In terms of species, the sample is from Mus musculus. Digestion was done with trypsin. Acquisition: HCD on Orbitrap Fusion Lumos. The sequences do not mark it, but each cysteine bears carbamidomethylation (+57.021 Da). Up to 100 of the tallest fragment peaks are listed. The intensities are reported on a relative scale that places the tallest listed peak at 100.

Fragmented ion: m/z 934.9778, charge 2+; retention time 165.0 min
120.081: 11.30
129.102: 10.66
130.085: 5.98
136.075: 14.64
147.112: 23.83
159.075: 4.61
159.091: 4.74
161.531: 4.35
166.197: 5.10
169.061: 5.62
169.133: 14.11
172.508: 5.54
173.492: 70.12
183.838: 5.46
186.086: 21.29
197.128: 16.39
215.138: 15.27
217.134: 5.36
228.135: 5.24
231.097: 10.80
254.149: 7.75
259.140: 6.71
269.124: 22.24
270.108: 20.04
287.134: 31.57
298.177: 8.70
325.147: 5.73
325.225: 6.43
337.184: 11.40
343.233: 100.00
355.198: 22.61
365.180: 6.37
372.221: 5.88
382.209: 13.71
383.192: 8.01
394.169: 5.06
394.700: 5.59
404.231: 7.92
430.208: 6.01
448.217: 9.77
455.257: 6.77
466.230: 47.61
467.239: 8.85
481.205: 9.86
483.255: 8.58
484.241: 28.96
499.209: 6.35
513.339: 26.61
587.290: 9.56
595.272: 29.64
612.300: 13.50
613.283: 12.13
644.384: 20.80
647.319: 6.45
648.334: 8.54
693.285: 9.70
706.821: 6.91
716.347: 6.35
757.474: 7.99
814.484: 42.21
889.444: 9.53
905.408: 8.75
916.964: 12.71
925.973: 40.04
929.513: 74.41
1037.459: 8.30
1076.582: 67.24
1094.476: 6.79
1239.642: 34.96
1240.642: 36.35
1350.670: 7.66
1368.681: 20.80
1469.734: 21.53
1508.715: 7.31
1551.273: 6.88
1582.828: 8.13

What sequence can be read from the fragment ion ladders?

The precursor, m/z 934.9778 with charge state 2+, has neutral mass 1867.941 Da.

The y series is read from the C-terminus and starts from water plus a proton (19.018):
y1 147.112: +128.094 = K
y3 343.233: +196.121 = perhaps P + V (order unknown)
y5 513.339: +170.106 = perhaps A + V, or G + L/I (order unknown)
y6 644.384: +131.045 = M
y7 757.474: +113.090 = L/I
y8 814.484: +57.010 = G
y9 929.513: +115.029 = a mass that would fit D
y10 1076.582: +147.069 = F
y11 1239.642: +163.060 = Y
y12 1368.681: +129.039 = E
y13 1469.734: +101.053 = T
y14 1582.828: +113.094 = L/I
Subtract the last y ion from the whole peptide (MH+): 286.12 = residues not identified by this step

Take a proton (1.007) as the start and read the b series from the N-terminus:
b2 186.086: +185.079 = perhaps A + N, or G + Q (order unknown)
b3 287.134: +101.048 = T

Result: (185.079 Da)TLTEYF(115.029 Da)GLM(170.106 Da)(196.121 Da)K, incomplete where a mass is shown. Each L may be isoleucine.

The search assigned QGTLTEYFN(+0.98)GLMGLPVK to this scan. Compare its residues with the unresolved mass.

QG weighs 185.080, for the gap of 185.079.
N(+0.98) weighs 115.027, for the gap of 115.029.
GL weighs 170.106, for the gap of 170.106.
PV weighs 196.121, for the gap of 196.121.
Calculated mass 1867.939 Da; observed 1867.941 Da.

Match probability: 99%
Peak identities: 343.233 (y3), 929.513 (y9), 1076.582 (y10), 814.484 (y8), 925.973 (parent-H2O^2), 1240.642 (y11 M+1), 1239.642 (y11), 287.134 (b3), 484.241 (b5-NH3), 513.339 (y5), 147.112 (y1), 269.124 (b3-H2O), 1469.734 (y13), 186.086 (b2), 644.384 (y6), 1368.681 (y12), 270.108 (b3-NH3), 197.128 (int. PV), 215.138 (int. TL), 136.075 (immonium Y), 169.133 (int. PV-CO), 382.209 (b4-H2O), 612.300 (b6-H2O), 613.283 (b6-NH3), 120.081 (immonium F), 231.097 (int. TE), 129.102 (y1-H2O), 483.255 (b5-H2O), 1037.459 (b9-H2O), 1582.828 (y14), 383.192 (b4-NH3), 757.474 (y7), 1350.670 (y12-H2O), 1508.715 (b14-H2O), 1094.476 (b10-H2O), 259.140 (a3), 325.225 (y3-H2O), 130.085 (y1-NH3), 169.061 (b2-NH3), 159.075 (int. GT)